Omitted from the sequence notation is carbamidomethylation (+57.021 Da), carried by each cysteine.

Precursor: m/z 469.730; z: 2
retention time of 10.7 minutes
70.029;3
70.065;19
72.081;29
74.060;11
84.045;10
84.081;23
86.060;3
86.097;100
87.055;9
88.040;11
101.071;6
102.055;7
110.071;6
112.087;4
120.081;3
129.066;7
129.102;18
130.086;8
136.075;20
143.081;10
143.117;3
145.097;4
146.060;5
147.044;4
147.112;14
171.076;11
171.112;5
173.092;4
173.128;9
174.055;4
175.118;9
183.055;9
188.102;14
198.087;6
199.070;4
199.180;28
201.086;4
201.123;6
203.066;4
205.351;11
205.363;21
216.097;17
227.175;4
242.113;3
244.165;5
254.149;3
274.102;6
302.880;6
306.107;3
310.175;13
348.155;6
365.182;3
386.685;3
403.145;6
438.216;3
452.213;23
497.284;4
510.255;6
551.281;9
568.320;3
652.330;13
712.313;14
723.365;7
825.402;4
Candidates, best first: {"NTATVSW(+31.99)K": 0.90}
Formula: C40H63N11O15; Explained intensity: 33%; Cleavages seen: 6 of 7; Measured neutral mass: 937.445 Da; Stretches of unproven order: N1-T2
Peak assignments:
70.029;3 (unknown)
70.065;19 (unknown)
72.081;29 (imm(V))
74.060;11 (imm(T))
84.045;10 (unknown)
84.081;23 (imm(K-NH3))
86.060;3 (unknown)
86.097;100 (unknown)
87.055;9 (a1)
88.040;11 (unknown)
101.071;6 (unknown)
102.055;7 (unknown)
110.071;6 (unknown)
112.087;4 (unknown)
120.081;3 (unknown)
129.066;7 (unknown)
129.102;18 (y1-H2O)
130.086;8 (y1-NH3)
136.075;20 (unknown)
143.081;10 (unknown)
143.117;3 (unknown)
145.097;4 (unknown)
146.060;5 (unknown)
147.044;4 (unknown)
147.112;14 (y1)
171.076;11 (unknown)
171.112;5 (unknown)
173.092;4 (unknown)
173.128;9 (unknown)
174.055;4 (unknown)
175.118;9 (unknown)
183.055;9 (unknown)
188.102;14 (a2)
198.087;6 (b2-H2O)
199.070;4 (b2-NH3)
199.180;28 (unknown)
201.086;4 (unknown)
201.123;6 (unknown)
203.066;4 (unknown)
205.351;11 (unknown)
205.363;21 (unknown)
216.097;17 (b2)
227.175;4 (unknown)
242.113;3 (unknown)
244.165;5 (unknown)
254.149;3 (unknown)
274.102;6 (unknown)
302.880;6 (unknown)
306.107;3 (unknown)
310.175;13 (unknown)
348.155;6 (y2-NH3)
365.182;3 (y2)
386.685;3 (unknown)
403.145;6 (unknown)
438.216;3 (unknown)
452.213;23 (y3)
497.284;4 (unknown)
510.255;6 (unknown)
551.281;9 (y4)
568.320;3 (unknown)
652.330;13 (y5)
712.313;14 (unknown)
723.365;7 (y6)
825.402;4 (unknown)

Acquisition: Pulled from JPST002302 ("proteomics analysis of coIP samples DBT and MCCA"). The analysed material came from Mus musculus. Sample details: treatment: anti-MCCA antibody pull-down. The protease used was trypsin. Acquisition details: instrument Q Exactive, fragmentation HCD.